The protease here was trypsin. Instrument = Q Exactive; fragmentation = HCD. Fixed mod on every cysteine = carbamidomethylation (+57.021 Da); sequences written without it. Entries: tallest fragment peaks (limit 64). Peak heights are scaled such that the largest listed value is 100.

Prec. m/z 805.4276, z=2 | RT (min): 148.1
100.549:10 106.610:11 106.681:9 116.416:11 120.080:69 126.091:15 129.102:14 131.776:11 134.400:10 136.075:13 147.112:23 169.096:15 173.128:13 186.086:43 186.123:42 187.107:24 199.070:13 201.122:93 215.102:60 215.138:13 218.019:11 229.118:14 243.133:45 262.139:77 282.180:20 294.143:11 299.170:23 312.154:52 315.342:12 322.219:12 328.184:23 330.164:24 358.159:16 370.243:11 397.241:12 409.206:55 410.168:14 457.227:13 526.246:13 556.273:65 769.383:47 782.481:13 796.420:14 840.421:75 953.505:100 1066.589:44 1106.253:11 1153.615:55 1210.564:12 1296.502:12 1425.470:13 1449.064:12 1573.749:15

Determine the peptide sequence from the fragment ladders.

The uncharged mass of the precursor at m/z 805.4276 (2+) is 1608.841 Da.

Reading the y ions from the C-terminus, with water plus a proton (19.018) as the start:
y1 147.112: +128.094 = K
y2 262.139: +115.027 = D
y3 409.206: +147.067 = F
y4 556.273: +147.067 = F
y6 769.383: +213.110 = maybe G + R, or N + V; order not shown
y7 840.421: +71.038 = A
y8 953.505: +113.084 = L/I
y9 1066.589: +113.084 = L/I
y10 1153.615: +87.026 = S
Going from the last y ion to the whole peptide (MH+): 456.23 = a gap, not read here

The b series goes from the N-terminus, and its starting value is a proton (1.007):
b2 215.102: +214.095 = maybe D + V; order not shown
b3 328.184: +113.082 = L/I
b4 457.227: +129.043 = E

Together the steps give (214.095 Da)LESLLA(213.110 Da)FFDK, with each open stretch written as its mass. L is written for L/I.

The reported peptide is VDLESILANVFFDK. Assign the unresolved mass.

The gap of 214.095 is VD, calculated 214.095.
The gap of 213.110 is NV, calculated 213.111.
Peptide mass: 1608.840 Da (calculated).

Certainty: confident, 99%
Marked peaks:
ion	m/z
y1	147.112
y2	262.139
y3	409.206
y4	556.273
y6	769.383
y7	840.421
y8	953.505
y9	1066.589
y10	1153.615
b2	215.102
b3	328.184
b4	457.227
y1-H2O	129.102
b5-H2O	526.246
a2	187.107
prec-H2O^2	796.420
SI-CO internal	173.128
AN internal	186.086
SI internal	201.122
LE-CO internal	215.138
DL internal	229.118
LE internal	243.133
LAN internal	299.170
LES-H2O internal	312.154
LES internal	330.164
DLE internal	358.159
FFD internal	410.168
imm. F	120.080